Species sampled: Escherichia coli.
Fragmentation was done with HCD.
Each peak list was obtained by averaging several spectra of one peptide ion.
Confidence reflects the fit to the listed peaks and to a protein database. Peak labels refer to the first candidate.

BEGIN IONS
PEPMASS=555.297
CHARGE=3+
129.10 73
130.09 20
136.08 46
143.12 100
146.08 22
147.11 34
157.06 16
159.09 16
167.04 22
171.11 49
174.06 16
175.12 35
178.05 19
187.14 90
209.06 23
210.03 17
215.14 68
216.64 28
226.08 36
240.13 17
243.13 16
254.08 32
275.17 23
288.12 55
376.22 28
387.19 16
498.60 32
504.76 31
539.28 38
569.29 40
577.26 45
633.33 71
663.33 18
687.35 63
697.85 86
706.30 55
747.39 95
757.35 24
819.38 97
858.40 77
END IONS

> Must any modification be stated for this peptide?
No modification to report.

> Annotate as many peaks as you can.
| m/z | ion |
|---|---|
| 136.08 | Imm-Y |
| 143.12 | a2 |
| 171.11 | b2 |
| 175.12 | y1 |
| 216.64 | y3²⁺ |
| 387.19 | int(EKE) |
| 498.60 | y12³⁺ |
| 504.76 | y8²⁺ |
| 569.29 | y9²⁺ |
| 633.33 | y10²⁺ |
| 697.85 | y11²⁺ |
| 747.39 | y12²⁺ |

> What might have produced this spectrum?
GIVEKEGYQLDTRR (confidence 0.99)